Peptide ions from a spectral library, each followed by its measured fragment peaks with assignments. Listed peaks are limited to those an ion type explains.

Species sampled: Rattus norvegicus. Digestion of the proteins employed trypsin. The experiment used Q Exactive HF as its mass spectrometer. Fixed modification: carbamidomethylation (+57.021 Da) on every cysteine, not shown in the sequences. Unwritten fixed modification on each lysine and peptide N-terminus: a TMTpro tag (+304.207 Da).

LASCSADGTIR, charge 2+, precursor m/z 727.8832
1454.758/100 (parent)
1167.563/3 (b9)
1149.551/6 (b9-18)
1066.515/2 (b8)
1037.467/13 (y10)
1009.493/13 (b7)
966.430/6 (y9)
894.466/3 (b6)
879.398/2 (y8)
823.429/2 (b5)
736.398/3 (b4)
719.369/3 (y7)
718.878/2 (parent-18^2)
576.367/3 (b3)
489.335/5 (b2)
446.272/51 (y4)
429.245/2 (y4-17)
428.261/2 (y4-18)
418.298/9 (b1)
390.303/5 (a1)
305.214/4 (cleaved tag)
288.203/1 (y2)
271.176/3 (y2-17)
175.119/11 (y1)
158.092/2 (y1-17)
Confidence: very strong, 99%

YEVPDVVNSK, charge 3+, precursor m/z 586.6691
1007.537/20 (b6)
908.468/100 (b5)
751.463/12 (y4)
734.437/9 (y4-17)
696.389/100 (b3)
668.394/13 (a3)
652.395/52 (y3)
635.368/20 (y3-17)
634.386/5 (y3-18)
597.320/65 (b2)
569.325/5 (a2)
538.352/32 (y2)
468.277/12 (b1)
451.320/44 (y1)
440.283/6 (a1)
312.155/13 (int VPD)
305.214/16 (cleaved tag)
213.087/44 (int PD)
185.092/6 (int PD-28)
Confidence: very strong, 99%

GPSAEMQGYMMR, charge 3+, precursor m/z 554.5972
916.383/30 (y7)
785.343/57 (y6)
768.316/30 (y6-17)
746.400/99 (b5)
718.405/16 (a5)
657.284/95 (y5)
617.357/58 (b4)
600.262/15 (y4)
599.347/14 (b4-18)
589.362/17 (a4)
546.320/35 (b3)
437.199/14 (y3)
362.236/29 (b1)
305.214/30 (cleaved tag)
175.119/21 (y1)
136.076/100 (immonium Y)
Confidence: very strong, 99%

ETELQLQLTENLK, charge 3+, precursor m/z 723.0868
1259.716/7 (b8)
1146.632/17 (b7)
1021.621/12 (y6)
1018.574/38 (b6)
1004.597/3 (y6-17)
908.537/27 (y5)
905.489/100 (b5)
891.511/6 (y5-17)
877.496/7 (a5)
807.489/19 (y4)
790.462/5 (y4-17)
789.479/4 (y4-18)
777.431/73 (b4)
678.447/27 (y3)
664.347/93 (b3)
646.336/6 (b3-18)
636.352/3 (a3)
564.404/21 (y2)
535.305/7 (b2)
451.320/56 (y1)
434.257/7 (b1)
305.214/7 (cleaved tag)
242.150/22 (int LQ)
231.097/4 (int TE)
214.155/4 (int LQ-28)
Confidence: very strong, 99%

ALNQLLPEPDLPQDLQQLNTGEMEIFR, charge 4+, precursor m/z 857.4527
2244.095/6 (y19)
1918.932/20 (y16)
1901.908/7 (y16-17)
1578.794/5 (y13)
1465.711/7 (y12)
1337.652/12 (y11)
1320.627/4 (y11-17)
1209.593/16 (y10)
1096.509/28 (y9)
1079.485/5 (y9-17)
982.466/13 (y8)
957.605/25 (b6)
881.418/18 (y7)
844.521/45 (b5)
816.527/5 (a5)
731.437/100 (b4)
710.347/5 (int PQDLQQ)
703.443/6 (a4)
695.355/9 (y5)
666.309/7 (int PDLPQD)
603.378/36 (b3)
582.288/6 (int PQDLQ)
564.314/4 (y4)
552.266/13 (int PEPDL)
489.335/23 (b2)
454.229/6 (int DLPQ)
439.182/8 (int PEPD)
435.271/5 (y3)
376.251/23 (b1)
341.145/12 (int PQD)
326.171/12 (int PDL)
322.187/5 (y2)
227.102/13 (int PE)
226.118/5 (int PQ)
213.087/12 (int PD)
199.108/7 (int PE-28)
175.119/6 (y1)
Confidence: very strong, 99%